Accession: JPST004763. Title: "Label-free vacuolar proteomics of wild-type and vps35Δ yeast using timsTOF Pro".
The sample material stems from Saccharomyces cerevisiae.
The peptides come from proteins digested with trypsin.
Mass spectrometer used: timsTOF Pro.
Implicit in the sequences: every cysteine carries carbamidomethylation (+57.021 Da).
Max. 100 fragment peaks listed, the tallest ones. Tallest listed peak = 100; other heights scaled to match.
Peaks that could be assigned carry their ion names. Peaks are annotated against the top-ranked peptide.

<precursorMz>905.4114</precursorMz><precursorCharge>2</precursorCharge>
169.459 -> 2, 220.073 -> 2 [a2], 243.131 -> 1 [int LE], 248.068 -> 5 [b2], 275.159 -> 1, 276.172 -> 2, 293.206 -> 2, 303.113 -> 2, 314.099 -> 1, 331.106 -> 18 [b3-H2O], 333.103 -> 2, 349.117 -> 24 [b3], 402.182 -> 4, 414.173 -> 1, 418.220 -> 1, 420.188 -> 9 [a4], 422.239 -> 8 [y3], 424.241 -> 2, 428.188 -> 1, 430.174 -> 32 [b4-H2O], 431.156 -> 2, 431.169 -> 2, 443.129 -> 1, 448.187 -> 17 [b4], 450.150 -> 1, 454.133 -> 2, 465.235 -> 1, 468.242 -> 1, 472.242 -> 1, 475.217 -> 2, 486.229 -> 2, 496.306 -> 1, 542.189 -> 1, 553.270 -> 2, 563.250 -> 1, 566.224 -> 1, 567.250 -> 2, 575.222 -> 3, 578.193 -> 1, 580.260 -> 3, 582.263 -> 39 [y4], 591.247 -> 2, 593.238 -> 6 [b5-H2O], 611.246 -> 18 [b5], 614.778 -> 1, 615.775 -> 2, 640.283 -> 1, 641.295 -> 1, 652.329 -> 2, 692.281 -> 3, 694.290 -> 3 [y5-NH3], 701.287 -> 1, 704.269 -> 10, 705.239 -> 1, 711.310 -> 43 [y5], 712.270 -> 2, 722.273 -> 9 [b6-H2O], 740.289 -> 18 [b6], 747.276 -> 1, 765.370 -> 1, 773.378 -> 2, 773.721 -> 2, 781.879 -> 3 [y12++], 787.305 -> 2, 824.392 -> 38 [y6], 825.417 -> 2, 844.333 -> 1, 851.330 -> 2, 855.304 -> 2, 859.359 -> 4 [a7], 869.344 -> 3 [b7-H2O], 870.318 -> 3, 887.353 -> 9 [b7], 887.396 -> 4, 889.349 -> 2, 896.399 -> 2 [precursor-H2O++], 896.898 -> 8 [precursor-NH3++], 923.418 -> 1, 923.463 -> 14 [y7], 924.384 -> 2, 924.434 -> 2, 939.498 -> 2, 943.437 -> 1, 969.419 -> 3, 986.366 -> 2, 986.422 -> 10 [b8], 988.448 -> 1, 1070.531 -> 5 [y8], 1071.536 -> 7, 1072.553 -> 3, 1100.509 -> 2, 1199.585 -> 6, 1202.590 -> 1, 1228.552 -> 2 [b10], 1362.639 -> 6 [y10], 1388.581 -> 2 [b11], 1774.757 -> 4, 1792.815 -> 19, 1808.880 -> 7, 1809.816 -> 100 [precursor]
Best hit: CSTVYEFVLECFQK 0.99
Modified residues: only the fixed ones; Formula: C81H120N18O25S2; Calculated monoisotopic mass: 1808.8113 Da; Precursor error: -1.7 ppm; Bonds covered: 10 of 13; Source protein: Long-chain-fatty-acid--CoA ligase 1 (FAA1, P30624); Location: 39-52; Observed mass: 1808.808 Da